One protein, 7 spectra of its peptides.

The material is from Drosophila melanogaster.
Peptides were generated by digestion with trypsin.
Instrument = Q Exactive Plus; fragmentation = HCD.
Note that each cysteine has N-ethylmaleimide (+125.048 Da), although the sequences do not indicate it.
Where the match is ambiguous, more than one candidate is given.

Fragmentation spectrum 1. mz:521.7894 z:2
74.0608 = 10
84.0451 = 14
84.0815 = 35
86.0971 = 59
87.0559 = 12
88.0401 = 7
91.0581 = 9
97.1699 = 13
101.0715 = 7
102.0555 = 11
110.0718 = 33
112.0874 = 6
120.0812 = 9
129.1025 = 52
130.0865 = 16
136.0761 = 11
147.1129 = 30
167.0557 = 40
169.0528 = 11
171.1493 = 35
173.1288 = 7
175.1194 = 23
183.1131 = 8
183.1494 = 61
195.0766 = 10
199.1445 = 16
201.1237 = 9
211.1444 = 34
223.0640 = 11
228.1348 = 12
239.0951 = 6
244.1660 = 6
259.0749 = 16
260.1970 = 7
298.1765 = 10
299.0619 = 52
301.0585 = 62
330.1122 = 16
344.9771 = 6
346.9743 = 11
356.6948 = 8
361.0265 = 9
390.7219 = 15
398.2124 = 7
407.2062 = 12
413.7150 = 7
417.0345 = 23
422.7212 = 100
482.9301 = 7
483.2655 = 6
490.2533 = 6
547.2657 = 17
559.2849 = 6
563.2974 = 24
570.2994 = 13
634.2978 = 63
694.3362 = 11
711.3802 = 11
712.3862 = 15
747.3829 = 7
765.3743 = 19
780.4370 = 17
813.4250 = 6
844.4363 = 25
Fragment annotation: 422.7212 y7²⁺ | 634.2978 y5 | 86.0971 imm L/I | 171.1493 a2 | 844.4363 y7 | 175.1194 y1 | 780.4370 y7-CH4SO | 547.2657 y4 | 199.1445 b2 | 390.7219 y7-CH4SO²⁺ | 84.0451 imm Q-NH3 | 570.2994 y5-CH4SO | 298.1765 int. PIS | 747.3829 y6 | 413.7150 y7-H2O²⁺ | 101.0715 imm Q | 112.0874 imm R-NH3 | 483.2655 y4-CH4SO
Likeliest peptide: VVPISPQM(+15.99)R, secure

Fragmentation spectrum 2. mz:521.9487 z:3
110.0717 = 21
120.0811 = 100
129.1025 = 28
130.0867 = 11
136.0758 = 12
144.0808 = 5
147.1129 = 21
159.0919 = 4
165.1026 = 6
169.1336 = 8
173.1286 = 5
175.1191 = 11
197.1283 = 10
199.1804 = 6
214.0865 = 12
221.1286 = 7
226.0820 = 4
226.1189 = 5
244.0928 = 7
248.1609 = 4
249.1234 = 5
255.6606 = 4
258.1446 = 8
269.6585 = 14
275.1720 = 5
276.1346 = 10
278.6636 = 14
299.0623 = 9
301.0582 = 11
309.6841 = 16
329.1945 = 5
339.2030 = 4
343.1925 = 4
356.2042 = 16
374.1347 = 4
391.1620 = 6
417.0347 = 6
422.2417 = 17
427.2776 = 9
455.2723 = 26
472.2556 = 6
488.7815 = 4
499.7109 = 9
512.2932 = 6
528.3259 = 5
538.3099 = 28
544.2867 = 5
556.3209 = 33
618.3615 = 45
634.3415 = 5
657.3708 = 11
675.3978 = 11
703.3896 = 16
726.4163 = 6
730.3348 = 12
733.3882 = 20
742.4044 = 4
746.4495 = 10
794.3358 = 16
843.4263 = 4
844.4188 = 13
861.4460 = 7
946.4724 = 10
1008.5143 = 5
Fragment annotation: 120.0811 imm F | 618.3615 y5 | 556.3209 b5 | 129.1025 y1-H2O | 538.3099 b5-H2O | 455.2723 b4 | 147.1129 y1 | 733.3882 y6 | 422.2417 y3 | 703.3896 b6 | 309.6841 y5²⁺ | 356.2042 b3 | 278.6636 b5²⁺ | 269.6585 b5-H2O²⁺ | 844.4188 y7-NH3 | 130.0867 y1-NH3 | 675.3978 a6 | 197.1283 int. PV | 276.1346 int. FQ | 946.4724 b8 | 427.2776 a4 | 169.1336 int. PV-CO | 258.1446 y2-NH3 | 244.0928 int. QD | 861.4460 y7 | 221.1286 int. TF-CO | 391.1620 int. FQD | 472.2556 int. PVFQ | 528.3259 a5 | 275.1720 y2 | 249.1234 int. TF | 1008.5143 y8 | 343.1925 b6-H2O²⁺
Likeliest peptide: RAQVTFQDPVFQK, secure

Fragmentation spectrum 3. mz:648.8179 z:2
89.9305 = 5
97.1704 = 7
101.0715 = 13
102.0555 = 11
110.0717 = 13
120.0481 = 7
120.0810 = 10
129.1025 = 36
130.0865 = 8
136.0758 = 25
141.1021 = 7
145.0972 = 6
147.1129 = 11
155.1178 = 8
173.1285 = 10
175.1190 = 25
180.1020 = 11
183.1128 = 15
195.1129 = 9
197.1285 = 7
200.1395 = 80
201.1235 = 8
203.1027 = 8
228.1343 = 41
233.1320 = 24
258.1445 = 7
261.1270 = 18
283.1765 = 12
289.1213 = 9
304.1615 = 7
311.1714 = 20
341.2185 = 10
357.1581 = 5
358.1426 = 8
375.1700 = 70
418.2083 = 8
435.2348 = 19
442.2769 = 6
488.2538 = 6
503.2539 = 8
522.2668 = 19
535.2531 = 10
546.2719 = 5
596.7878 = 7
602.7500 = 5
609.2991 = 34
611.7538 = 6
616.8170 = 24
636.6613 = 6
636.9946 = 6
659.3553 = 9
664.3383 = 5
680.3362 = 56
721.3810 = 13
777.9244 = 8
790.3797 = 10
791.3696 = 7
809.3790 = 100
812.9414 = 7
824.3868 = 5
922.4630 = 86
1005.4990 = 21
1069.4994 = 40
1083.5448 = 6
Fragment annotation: 809.3790 y7 | 922.4630 y8 | 200.1395 a2 | 375.1700 b3 | 680.3362 y6 | 228.1343 b2 | 1069.4994 y9 | 609.2991 y5 | 175.1190 y1 | 136.0758 imm Y | 233.1320 int. LM(+15.99)-CO | 616.8170 parent-CH4SO²⁺ | 1005.4990 y9-CH4SO | 311.1714 b3-CH4SO | 435.2348 y3 | 522.2668 y4 | 261.1270 int. LM(+15.99) | 102.0555 imm E | 535.2531 y9²⁺ | 358.1426 b3-NH3 | 503.2539 y9-CH4SO²⁺ | 418.2083 y3-NH3 | 791.3696 y7-H2O | 488.2538 b4 | 357.1581 b3-H2O
Likeliest peptide: NLM(+15.99)IEASSPYR, secure

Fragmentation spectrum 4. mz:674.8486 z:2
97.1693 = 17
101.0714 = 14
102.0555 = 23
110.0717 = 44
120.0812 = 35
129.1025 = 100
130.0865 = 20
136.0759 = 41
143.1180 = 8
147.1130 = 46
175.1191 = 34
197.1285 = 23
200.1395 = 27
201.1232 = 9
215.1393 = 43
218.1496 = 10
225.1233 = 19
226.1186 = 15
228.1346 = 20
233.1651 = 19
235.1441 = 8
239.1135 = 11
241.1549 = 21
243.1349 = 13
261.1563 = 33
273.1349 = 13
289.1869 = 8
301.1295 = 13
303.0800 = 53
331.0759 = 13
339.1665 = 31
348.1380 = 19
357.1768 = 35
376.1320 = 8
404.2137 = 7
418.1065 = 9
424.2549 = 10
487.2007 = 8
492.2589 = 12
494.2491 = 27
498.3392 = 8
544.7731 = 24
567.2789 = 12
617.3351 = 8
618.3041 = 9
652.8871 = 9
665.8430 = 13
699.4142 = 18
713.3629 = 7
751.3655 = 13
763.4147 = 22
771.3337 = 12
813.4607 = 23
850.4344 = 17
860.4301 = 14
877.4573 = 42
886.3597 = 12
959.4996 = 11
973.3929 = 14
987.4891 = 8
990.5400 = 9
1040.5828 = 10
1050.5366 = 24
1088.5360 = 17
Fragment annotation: 129.1025 y1-H2O | 147.1130 y1 | 110.0717 imm H | 120.0812 imm F | 261.1563 b2 | 494.2491 y8²⁺ | 544.7731 b9²⁺ | 102.0555 imm E | 130.0865 y1-NH3 | 233.1651 a2 | 850.4344 y7 | 1088.5360 b9 | 860.4301 b7 | 751.3655 y6 | 665.8430 parent-H2O²⁺ | 959.4996 b8 | 618.3041 y10²⁺ | 987.4891 y8 | 713.3629 b6
Likeliest peptide: LFTHVDFVENK, secure
Likely interfering peptide: EININGTIAVM(+15.99)R (2+), giving 175.1191 y1 | 243.1349 b2 | 357.1768 b3 | 492.2589 y4 | 763.4147 y7 | 877.4573 y8 | 990.5400 y9

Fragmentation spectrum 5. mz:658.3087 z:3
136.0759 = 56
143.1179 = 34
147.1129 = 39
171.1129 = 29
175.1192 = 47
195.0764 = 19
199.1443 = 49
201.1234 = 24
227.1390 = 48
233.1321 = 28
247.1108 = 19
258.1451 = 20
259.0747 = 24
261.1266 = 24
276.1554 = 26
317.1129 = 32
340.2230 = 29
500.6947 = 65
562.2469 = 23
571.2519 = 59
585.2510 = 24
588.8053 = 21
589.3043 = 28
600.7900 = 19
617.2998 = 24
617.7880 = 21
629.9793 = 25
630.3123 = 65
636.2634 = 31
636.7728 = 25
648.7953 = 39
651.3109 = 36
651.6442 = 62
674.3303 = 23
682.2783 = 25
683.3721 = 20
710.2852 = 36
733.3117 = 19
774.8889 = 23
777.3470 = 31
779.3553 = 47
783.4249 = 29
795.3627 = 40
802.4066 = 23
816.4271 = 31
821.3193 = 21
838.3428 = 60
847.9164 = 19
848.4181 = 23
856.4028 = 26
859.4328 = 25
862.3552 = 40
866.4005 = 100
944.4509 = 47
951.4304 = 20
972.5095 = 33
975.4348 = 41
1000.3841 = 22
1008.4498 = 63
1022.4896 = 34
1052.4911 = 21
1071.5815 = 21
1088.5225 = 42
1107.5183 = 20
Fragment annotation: 866.4005 b8 | 1008.4498 y8 | 838.3428 y6 | 944.4509 y8-CH4SO | 795.3627 b7 | 147.1129 y1 | 710.2852 y5 | 1022.4896 b10 | 777.3470 b7-H2O | 682.2783 b6 | 674.3303 b13-NH3²⁺ | 821.3193 y6-NH3 | 951.4304 y7 | 1107.5183 y9
Likeliest peptide: NVHDESLAVGIQTM(+15.99)SCK, secure

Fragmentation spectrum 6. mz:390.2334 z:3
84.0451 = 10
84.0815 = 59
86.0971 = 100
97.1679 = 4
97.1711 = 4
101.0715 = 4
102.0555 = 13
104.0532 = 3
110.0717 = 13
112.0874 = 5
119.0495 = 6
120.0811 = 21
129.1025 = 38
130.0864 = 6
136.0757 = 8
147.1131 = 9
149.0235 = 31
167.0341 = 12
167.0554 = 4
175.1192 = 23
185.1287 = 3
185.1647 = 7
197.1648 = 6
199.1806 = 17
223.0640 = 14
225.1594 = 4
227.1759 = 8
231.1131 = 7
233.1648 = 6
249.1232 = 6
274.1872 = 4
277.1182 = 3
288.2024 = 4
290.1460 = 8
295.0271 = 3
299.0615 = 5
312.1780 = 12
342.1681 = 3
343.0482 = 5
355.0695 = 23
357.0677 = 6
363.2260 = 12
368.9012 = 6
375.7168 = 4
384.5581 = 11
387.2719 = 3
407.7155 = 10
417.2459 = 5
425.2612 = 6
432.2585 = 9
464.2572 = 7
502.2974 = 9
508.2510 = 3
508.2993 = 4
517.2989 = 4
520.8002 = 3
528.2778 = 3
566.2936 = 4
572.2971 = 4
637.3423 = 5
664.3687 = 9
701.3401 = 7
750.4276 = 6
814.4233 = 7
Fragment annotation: 86.0971 imm L/I | 84.0815 imm K-NH3 | 175.1192 y1 | 102.0555 imm E | 110.0717 imm H | 312.1780 y2 | 384.5581 parent-NH3³⁺ | 84.0451 imm E-H2O | 407.7155 y6²⁺ | 432.2585 y7-CH4SO²⁺ | 814.4233 y6 | 464.2572 y7²⁺ | 701.3401 y5 | 425.2612 y3 | 368.9012 parent-CH4SO³⁺ | 750.4276 y6-CH4SO | 637.3423 y5-CH4SO | 112.0874 imm R-NH3 | 572.2971 y4 | 225.1594 b2-NH3 | 375.7168 y6-CH4SO²⁺ | 508.2993 y4-CH4SO | 104.0532 imm M | 342.1681 y5-H2O²⁺ | 520.8002 y8²⁺
Likeliest peptide: KLILEM(+15.99)IHR, secure

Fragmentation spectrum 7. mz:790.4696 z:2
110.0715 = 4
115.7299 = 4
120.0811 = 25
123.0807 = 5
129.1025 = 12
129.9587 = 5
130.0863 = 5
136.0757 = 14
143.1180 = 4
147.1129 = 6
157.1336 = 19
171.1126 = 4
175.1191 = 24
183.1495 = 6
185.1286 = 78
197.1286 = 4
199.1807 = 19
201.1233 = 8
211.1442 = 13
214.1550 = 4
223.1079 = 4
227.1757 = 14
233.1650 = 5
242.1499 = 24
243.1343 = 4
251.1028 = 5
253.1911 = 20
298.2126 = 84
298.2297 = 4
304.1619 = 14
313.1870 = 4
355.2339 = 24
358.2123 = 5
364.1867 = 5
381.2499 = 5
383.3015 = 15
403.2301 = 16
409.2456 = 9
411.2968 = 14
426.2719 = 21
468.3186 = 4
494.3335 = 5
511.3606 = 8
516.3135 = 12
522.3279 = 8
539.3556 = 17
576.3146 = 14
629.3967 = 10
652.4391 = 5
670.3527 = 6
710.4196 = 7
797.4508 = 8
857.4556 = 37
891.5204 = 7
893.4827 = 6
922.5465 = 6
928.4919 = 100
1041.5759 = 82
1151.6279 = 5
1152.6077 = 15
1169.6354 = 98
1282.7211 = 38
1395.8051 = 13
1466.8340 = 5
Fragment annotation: 928.4919 y7 | 1169.6354 y9 | 298.2126 b3 | 1041.5759 y8 | 185.1286 b2 | 1282.7211 y10 | 857.4556 y6 | 175.1191 y1 | 242.1499 int. LQ | 355.2339 int. LLQ | 426.2719 int. ALLQ | 157.1336 a2 | 199.1807 int. LL-CO | 539.3556 b5 | 403.2301 y3 | 383.3015 a4 | 1152.6077 y9-NH3 | 227.1757 int. LL | 576.3146 y9-H2O²⁺ | 304.1619 y2 | 411.2968 b4 | 1395.8051 y11 | 516.3135 y4 | 629.3967 y5 | 522.3279 b5-NH3 | 511.3606 a5 | 1151.6279 y9-H2O | 1466.8340 y12 | 652.4391 b6 | 313.1870 int. QLA | 214.1550 int. LQ-CO | 468.3186 int. LLQL
Likeliest peptide: IALLQLACLLVER, probable

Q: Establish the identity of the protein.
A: Transcription-associated protein 1 (Nipped-A, Q8I8U7).